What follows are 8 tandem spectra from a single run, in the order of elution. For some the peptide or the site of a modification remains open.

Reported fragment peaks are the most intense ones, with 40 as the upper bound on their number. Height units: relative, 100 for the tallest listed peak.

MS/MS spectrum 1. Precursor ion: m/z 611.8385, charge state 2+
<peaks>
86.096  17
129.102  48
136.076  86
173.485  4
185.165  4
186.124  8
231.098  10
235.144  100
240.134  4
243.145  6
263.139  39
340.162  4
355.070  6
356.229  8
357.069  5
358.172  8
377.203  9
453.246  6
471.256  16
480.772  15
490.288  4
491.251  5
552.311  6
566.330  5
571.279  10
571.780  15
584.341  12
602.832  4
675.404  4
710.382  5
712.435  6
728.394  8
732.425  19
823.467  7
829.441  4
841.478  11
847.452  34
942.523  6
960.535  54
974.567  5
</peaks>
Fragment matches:
ion	m/z
a_2	235.144
immonium Y	136.076
y_9	960.535
b_2	263.139
y_8	847.452
y_7	732.425
immonium L/I	86.096
y_9++	480.772
y_2-H2O	231.098
y_3	377.203
internal GK	186.124
internal GGKI	356.229
internal DGGK	358.172
b_10++	552.311
internal GGK	243.145
y_9-H2O	942.523
b_9	974.567
b_4	491.251
y_4	490.288
y_6	675.404
b_8-NH3	829.441
precursor-H2O++	602.832
Peptide call: YVIDGGKIKET
Assignment confidence: very strong, 99%

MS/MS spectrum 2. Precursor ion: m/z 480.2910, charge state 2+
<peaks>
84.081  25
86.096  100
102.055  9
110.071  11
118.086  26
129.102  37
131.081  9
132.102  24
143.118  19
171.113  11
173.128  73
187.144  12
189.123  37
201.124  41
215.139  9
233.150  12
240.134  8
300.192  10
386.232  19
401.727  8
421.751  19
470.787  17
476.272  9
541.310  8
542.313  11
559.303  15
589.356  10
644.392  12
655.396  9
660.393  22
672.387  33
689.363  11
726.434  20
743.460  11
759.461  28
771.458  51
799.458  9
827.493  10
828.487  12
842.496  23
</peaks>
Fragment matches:
ion	m/z
immonium L/I	86.096
a_2	173.128
b_8	771.458
b_2	201.124
y_2	189.123
y_8	759.461
y_1	132.102
y_7	660.393
b_9	828.487
y_2-H2O	171.113
b_3	300.192
y_6	589.356
y_5	476.272
Peptide call: TVVALSVTGI
Assignment confidence: moderate, 70%
Other contenders: SLVALSEKL - very weak, 15%
More than one sequence is compatible with the scan.

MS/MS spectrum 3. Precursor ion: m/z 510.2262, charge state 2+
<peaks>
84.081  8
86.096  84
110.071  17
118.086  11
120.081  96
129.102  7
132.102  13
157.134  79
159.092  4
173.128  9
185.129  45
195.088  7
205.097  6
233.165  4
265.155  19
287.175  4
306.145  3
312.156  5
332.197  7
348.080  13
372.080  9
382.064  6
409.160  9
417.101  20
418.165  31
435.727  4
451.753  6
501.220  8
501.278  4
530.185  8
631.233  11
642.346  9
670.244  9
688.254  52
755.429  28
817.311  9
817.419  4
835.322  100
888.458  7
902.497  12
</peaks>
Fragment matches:
ion	m/z
y_7	835.322
immonium F	120.081
immonium L/I	86.096
a_2	157.134
y_6	688.254
b_2	185.129
y_7++	418.165
immonium H	110.071
y_7-H2O	817.311
y_6-H2O	670.244
y_7-H2O++	409.160
precursor-H2O++	501.220
b_3	332.197
Peptide call: ALFSPCHMN
Assignment confidence: weak, 55%

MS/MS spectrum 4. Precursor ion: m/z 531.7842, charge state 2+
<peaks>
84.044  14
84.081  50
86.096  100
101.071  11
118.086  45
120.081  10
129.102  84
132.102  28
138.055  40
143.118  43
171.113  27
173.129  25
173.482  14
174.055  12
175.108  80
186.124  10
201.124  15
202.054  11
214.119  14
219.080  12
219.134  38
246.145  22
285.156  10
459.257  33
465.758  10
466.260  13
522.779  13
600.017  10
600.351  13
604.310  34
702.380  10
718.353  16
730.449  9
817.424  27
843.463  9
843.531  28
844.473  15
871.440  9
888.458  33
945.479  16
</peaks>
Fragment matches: no assignments
Peptide call: unknown

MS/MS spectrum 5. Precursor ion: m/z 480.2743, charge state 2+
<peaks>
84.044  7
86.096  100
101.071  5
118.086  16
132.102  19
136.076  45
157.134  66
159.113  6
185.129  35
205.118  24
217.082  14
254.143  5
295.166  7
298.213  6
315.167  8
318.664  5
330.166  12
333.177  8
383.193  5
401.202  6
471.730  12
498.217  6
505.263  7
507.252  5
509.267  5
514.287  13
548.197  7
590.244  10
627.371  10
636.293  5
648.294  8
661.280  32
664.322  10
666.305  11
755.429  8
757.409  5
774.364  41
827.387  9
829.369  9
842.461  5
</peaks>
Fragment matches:
ion	m/z
immonium L/I	86.096
a_2	157.134
b_2	185.129
y_2	205.118
y_1	118.086
internal SE	217.082
b_5	514.287
internal ISE	330.166
b_6	627.371
y_3	333.177
b_7	755.429
y_3-H2O	315.167
immonium E-H2O	84.044
b_4	401.202
b_4-H2O	383.193
immonium Q	101.071
b_8	842.461
y_7-H2O	757.409
Peptide call: AISELIQSV
Assignment confidence: very strong, 98%

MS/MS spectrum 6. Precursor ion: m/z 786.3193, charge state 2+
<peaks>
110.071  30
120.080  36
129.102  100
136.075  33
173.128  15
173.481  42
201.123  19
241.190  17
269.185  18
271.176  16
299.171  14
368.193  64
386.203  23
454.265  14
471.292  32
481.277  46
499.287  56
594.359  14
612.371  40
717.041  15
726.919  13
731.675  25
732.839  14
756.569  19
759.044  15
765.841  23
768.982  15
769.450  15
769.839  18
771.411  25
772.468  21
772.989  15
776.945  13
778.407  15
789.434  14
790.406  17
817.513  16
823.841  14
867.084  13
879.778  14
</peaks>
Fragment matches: no assignments
Peptide call: no reliable match

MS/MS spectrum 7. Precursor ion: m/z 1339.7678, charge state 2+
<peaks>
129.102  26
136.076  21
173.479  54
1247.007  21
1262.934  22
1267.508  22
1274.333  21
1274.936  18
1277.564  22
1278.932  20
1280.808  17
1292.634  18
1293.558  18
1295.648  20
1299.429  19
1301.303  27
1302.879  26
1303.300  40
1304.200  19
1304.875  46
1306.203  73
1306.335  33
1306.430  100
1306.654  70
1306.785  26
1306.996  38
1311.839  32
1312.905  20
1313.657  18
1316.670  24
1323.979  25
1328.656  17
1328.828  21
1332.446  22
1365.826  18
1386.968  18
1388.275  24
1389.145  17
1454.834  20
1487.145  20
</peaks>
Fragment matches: no assignments
Peptide call: no confident match

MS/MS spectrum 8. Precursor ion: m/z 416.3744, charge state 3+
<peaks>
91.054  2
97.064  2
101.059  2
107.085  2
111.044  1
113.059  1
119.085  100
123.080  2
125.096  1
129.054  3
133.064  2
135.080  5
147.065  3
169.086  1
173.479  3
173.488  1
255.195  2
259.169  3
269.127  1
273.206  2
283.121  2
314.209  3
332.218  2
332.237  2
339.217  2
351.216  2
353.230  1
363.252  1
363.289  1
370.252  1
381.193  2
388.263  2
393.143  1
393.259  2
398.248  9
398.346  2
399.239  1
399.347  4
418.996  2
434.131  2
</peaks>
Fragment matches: no assignments
Peptide call: not identified

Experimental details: Sample source (organism): Homo sapiens. No protease digestion was performed before the peptides were measured. Precursors were fragmented using HCD; instrument: Orbitrap Fusion.